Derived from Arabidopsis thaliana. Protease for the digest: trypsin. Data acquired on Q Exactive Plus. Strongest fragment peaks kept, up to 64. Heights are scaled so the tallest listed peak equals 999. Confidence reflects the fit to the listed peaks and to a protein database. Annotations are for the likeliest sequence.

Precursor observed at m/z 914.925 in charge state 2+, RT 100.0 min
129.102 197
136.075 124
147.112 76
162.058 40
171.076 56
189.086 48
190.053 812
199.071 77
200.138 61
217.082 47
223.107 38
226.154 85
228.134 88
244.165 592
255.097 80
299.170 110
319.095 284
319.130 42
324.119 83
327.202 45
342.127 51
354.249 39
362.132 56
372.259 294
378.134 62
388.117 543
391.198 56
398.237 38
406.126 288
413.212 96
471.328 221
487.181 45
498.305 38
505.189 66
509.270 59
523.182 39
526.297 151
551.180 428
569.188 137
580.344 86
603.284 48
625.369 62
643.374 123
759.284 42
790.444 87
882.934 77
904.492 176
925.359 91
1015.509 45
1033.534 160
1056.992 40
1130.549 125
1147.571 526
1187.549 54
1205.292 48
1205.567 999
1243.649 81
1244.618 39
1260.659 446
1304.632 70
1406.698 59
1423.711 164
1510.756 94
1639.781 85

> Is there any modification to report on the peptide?
The answer is yes: acetylation on the N-terminus and oxidation on M1.

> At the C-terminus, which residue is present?
Lysine [K].

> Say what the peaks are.
147.112 = y1+ +K | 244.165 = y2+ +P | 372.259 = y3+ +K | 471.328 = y4+ +V | 643.374 = y6+ +GD | 790.444 = y7+ +F | 904.492 = y8+ +N | 1033.534 = y9+ +E | 1147.571 = y10+ +N | 1260.659 = y11+ +L | 1423.711 = y12+ +Y | 1510.756 = y13+ +S | 1639.781 = y14+ +E | 190.053 = b1+ +(ac)-M(ox) | 319.095 = b2+ +E | 406.126 = b3+ +S | 569.188 = b4+ +Y | 925.359 = b7+ +LNE | 129.102 = y1-H2O+ | 226.154 = y2-H2O+ | 354.249 = y3-H2O+ | 625.369 = y6-H2O+ | 1015.509 = y9-H2O+ | 1130.549 = y10-NH3+ | 1406.698 = y12-NH3+ | 255.097 = b2-CH4SO+ | 342.127 = b3-CH4SO+ | 388.117 = b3-H2O+ | 505.189 = b4-CH4SO+ | 551.180 = b4-H2O+ | 162.058 = a1+ | 378.134 = a3+ | 189.086 = ES-CO internal | 199.071 = ES-H2O internal | 217.082 = ES internal | 391.198 = YLN internal | 136.075 = imm. Y

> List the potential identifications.
(ac)-M(ox)ESYLNENFGDVKPK
Match probability: 99%
Alternatives: none close
Probably mixed in: NIANLVPPYESGPTETK (2+, m/z 915.47): 228.134 = b2+ | 299.170 = b3+ | 413.212 = b4+ | 526.297 = b5+ | 1205.567 = y11+ | 1304.632 = y12+